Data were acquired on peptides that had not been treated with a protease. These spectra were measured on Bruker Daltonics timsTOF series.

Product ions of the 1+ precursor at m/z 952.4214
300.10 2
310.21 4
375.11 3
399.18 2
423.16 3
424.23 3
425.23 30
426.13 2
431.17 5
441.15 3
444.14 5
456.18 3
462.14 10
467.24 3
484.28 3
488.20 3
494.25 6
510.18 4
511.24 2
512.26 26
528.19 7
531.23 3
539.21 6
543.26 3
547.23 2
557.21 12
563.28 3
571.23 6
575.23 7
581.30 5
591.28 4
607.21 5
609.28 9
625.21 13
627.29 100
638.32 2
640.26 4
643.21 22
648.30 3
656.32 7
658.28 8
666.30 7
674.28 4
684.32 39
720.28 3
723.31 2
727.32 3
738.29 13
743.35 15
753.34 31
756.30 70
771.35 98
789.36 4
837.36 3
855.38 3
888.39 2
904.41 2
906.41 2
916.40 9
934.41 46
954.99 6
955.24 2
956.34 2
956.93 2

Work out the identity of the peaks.
627.29: b6, 771.35: b8, 934.41: precursor-18, 684.32: b7, 753.34: b8-18, 425.23: b4, 512.26: b5, 743.35: a8, 609.28: b6-18, 656.32: a7, 528.19: y5, 666.30: b7-18, 494.25: b5-18, 510.18: y5-18, 310.21: a3, 423.16: y4-18, 484.28: a5, 441.15: y4

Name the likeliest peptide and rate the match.
(pyro)-QLISSDGSY [0.99]

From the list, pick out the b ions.
b4, b5, b6, b7 and b8.